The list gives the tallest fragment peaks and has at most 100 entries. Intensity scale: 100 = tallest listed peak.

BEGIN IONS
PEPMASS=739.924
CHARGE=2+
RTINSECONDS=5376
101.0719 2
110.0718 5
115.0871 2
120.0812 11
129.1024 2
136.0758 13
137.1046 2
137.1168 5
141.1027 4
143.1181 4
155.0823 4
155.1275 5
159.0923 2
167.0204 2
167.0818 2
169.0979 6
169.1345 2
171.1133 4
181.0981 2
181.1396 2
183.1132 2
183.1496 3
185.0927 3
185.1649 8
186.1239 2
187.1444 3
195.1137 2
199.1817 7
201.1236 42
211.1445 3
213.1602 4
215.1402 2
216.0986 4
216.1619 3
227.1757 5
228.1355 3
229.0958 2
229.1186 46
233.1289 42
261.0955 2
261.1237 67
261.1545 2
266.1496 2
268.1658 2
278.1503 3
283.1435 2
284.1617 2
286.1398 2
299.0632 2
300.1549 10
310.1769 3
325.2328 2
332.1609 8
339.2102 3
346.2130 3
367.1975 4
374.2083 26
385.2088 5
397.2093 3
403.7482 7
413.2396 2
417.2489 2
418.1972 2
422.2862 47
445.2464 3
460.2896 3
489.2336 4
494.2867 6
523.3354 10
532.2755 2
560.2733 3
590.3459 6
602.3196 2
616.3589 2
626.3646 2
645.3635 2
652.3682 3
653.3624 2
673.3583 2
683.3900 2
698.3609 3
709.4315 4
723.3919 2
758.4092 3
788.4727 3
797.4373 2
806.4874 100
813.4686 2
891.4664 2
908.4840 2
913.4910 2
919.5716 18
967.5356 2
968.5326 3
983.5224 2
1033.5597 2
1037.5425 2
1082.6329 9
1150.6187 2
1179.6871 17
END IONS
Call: DLAPYLPSVTPGLK(+8.01) (99%)
Monoisotopic mass: 1477.8272 Da | From protein: Stalled ribosome sensor GCN1 (GCN1, Q92616) | Taxon: Homo sapiens | Residues the ladder does not order: D1-L2, S8-V9, G12-L13
What each peak is:
ion	m/z
immonium Y	136.0758
y1-H2O	137.1168
int AP-CO	141.1027
int GL-CO	143.1181
int PG	155.0823
y1	155.1275
int PS-H2O	167.0818
int AP	169.0979
int GL	171.1133
int LP-CO	183.1496
int PS	185.0927
a2	201.1236
int LP	211.1445
b2	229.1186
int PY-CO	233.1289
int PY	261.1237
int PSV-H2O	266.1496
int PGL	268.1658
int PSV	284.1617
b3	300.1549
y3	325.2328
int APY	332.1609
y7-H2O^2	346.2130
int PYL	374.2083
int PSVT	385.2088
b4	397.2093
y8^2	403.7482
y4	422.2862
int LAPY	445.2464
y9^2	460.2896
y5	523.3354
a5	532.2755
b5	560.2733
y11^2	590.3459
a6	645.3635
b6	673.3583
y7	709.4315
y8-H2O	788.4727
y8	806.4874
y9	919.5716
y10	1082.6329
y11	1179.6871

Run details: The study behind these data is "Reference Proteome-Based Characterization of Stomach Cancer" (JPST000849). Organism(s): Homo sapiens. The sample: strain: SNU-1; material: cells; health: stomach cancer; fraction: fraction 7. The sample was digested using trypsin. Measured on Q Exactive (HCD).